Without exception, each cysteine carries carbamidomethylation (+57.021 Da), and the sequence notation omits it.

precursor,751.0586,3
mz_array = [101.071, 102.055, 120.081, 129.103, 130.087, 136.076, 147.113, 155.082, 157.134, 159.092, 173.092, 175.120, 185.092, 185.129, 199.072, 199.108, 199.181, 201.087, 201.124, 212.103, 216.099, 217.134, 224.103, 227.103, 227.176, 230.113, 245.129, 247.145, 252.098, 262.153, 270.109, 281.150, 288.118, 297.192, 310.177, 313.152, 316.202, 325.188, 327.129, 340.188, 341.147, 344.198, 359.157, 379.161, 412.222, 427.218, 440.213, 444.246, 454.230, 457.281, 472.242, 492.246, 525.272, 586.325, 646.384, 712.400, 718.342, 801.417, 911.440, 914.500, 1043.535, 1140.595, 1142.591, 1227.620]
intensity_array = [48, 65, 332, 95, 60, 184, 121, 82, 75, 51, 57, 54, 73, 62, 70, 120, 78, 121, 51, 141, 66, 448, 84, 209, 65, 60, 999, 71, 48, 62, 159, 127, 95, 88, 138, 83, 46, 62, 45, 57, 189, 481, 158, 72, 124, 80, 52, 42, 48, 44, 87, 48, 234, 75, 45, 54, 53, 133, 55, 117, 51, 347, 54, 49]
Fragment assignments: 101.071: immonium Q, 102.055: a1, 129.103: y1-H2O, 130.087: y1-NH3, 136.076: immonium Y, 147.113: y1, 199.072: b2-H2O, 212.103: int PGG, 230.113: int SAA, 270.109: b3-H2O, 288.118: b3, 310.177: y2, 325.188: int PGGL, 327.129: int DPGG, 340.188: int PEL, 341.147: b4-H2O, 359.157: b4, 379.161: int SQY, 412.222: int PGGLS, 427.218: int LSPE, 444.246: a5, 454.230: b5-H2O, 472.242: b5, 492.246: int LSQY, 586.325: y4, 718.342: int PELSQY, 801.417: y6, 911.440: b10, 914.500: y7, 1043.535: y8, 1140.595: y9, 1227.620: y10
Possible sequences:
1. ESAAIIDPGGLSPELSQYLYK (0.99)
Mods: none
Intensity explained: 41%
Bond coverage: 12 of 20
Precursor neutral mass: 2250.154 Da

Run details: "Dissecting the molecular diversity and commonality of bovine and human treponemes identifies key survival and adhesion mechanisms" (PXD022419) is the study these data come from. Experimental condition: material: cell pellet. For digestion, trypsin was used. Spectrometer: Q Exactive.